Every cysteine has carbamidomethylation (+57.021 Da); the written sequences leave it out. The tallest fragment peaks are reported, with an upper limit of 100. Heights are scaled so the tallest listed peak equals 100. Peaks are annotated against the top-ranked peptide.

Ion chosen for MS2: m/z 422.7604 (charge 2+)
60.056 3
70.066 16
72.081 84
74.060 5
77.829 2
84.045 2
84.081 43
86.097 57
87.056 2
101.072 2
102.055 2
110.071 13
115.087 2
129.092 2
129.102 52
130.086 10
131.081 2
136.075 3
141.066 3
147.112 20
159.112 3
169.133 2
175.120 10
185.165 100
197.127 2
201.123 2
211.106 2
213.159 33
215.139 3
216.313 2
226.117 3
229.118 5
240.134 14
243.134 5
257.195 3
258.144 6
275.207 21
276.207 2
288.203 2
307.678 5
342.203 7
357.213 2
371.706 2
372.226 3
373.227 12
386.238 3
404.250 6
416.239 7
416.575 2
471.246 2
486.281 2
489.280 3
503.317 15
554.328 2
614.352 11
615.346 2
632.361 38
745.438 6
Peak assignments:
147.112  y1
275.207  y2
404.250  y3
503.317  y4
632.361  y5
745.438  y6
373.227  y6++
213.159  b2
342.203  b3
129.102  y1-H2O
130.086  y1-NH3
257.195  y2-H2O
386.238  y3-H2O
614.352  y5-H2O
307.678  y5-H2O++
185.165  a2
201.123  internal EV-CO
211.106  internal EV-H2O
215.139  internal LE-CO
229.118  internal EV
240.134  internal EK-H2O
243.134  internal LE
258.144  internal EK
357.213  internal VEK
471.246  internal LEVE
72.081  immonium V
84.045  immonium E-H2O
84.081  immonium K-NH3
86.097  immonium L/I
102.055  immonium E
Best candidate: VLEVEKK, very high, 99%
Mods: none | Theoretical neutral mass: 843.5066 Da | Share of listed intensity explained: 85% | Cleavages seen: 6 of 6 | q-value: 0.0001 | From protein: 26S proteasome non-ATPase regulatory subunit 1 (100114985, A0A7M7LUF2) | Protein's organism: Nasonia vitripennis | Precursor neutral mass: 843.506 Da | Order taken from the database: none

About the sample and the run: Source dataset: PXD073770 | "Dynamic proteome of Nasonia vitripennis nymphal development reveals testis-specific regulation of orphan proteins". Source organism: Nasonia vitripennis. Protein digestion was performed with trypsin. Data were collected on Q Exactive HF.